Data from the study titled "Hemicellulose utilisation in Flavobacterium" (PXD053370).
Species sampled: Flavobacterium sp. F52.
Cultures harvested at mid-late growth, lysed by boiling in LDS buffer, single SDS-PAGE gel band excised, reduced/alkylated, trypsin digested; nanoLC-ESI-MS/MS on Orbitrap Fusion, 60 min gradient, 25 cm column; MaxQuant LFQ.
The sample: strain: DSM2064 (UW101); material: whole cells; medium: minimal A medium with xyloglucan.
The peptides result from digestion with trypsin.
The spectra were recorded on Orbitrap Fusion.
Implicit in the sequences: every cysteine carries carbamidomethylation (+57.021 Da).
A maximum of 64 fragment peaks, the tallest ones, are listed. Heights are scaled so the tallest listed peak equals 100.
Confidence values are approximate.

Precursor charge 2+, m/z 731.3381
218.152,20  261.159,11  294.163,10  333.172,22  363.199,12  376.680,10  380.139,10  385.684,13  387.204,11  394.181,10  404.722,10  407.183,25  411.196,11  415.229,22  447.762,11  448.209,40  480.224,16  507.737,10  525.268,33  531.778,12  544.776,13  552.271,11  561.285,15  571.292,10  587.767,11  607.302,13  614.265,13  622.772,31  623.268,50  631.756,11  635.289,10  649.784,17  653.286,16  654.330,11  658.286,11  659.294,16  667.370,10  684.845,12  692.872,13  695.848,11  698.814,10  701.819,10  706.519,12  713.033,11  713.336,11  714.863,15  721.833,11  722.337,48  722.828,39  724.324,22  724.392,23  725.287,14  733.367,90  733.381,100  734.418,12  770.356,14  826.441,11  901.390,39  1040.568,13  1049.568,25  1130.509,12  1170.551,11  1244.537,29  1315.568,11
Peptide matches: {"RHPESYMLDDAK": "70%", "RHPESYMIDDAK": "30%"}
Precursor neutral mass: 1460.662 Da
Labelled peaks (top candidate): y2 (218.152) | b2 (294.163) | y3 (333.172) | b6-H2O^2 (376.680) | b6^2 (385.684) | y4 (448.209) | b8^2 (507.737) | y5 (561.285) | b5 (607.302) | b10-NH3^2 (614.265) | b10^2 (622.772) | b11-NH3^2 (649.784) | y11^2 (653.286) | b11^2 (658.286) | prec-H2O^2 (722.337) | prec-NH3^2 (722.828) | b6 (770.356) | b7 (901.390) | b10 (1244.537) | b11 (1315.568)